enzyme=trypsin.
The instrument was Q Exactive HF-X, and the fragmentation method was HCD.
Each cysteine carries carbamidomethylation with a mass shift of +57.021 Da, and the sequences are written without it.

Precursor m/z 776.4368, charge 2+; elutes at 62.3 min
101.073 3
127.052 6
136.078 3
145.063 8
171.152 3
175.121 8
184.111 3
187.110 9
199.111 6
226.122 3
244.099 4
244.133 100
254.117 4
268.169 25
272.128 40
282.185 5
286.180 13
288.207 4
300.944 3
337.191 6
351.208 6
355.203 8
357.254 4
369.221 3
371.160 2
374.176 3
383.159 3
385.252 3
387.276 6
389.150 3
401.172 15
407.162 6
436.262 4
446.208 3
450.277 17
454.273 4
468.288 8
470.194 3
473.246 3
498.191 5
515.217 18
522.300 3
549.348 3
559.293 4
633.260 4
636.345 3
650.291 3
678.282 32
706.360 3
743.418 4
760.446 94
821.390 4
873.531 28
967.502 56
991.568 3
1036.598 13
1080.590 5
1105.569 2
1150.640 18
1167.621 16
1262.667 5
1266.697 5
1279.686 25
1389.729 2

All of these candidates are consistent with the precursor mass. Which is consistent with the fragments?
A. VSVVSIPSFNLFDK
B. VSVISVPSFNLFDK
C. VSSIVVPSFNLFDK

Answer: A, VSVVSIPSFNLFDK.

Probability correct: 0.99
Annotated peaks:
187.110  b2
244.133  y2-H2O
268.169  b3-H2O
286.180  b3
357.254  a4
385.252  b4
446.208  int. PSFN
454.273  b5-H2O
522.300  y4
559.293  int. PSFNL
636.345  y5
967.502  y8
1080.590  y9
1167.621  y10
1266.697  y11